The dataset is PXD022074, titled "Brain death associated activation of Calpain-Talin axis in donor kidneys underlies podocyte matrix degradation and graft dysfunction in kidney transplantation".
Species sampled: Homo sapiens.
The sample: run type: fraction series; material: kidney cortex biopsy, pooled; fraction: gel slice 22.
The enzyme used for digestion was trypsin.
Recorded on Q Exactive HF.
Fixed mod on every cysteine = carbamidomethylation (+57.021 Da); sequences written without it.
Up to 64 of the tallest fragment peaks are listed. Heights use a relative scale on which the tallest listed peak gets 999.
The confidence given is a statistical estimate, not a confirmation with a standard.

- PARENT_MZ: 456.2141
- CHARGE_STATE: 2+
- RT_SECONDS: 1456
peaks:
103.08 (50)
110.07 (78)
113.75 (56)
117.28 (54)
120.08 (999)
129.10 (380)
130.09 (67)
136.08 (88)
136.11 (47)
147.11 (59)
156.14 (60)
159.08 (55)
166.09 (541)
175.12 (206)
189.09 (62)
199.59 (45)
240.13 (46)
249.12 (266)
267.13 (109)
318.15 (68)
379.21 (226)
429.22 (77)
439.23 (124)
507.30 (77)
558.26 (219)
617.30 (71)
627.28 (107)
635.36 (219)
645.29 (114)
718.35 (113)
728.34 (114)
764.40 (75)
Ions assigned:
120.08,imm. F
159.08,b2
166.09,y1
189.09,int ST
249.12,y2-H2O
267.13,y2
429.22,b4
558.26,b5
627.28,b6-H2O
645.29,b6
728.34,b7-H2O
Possible peptides: {"ASRNESTF": "99%"}
PTMs: none; Theoretical neutral mass: 910.4145 Da; Explained intensity: 55%; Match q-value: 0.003; Protein's organism: Homo sapiens; Neutral mass: 910.414 Da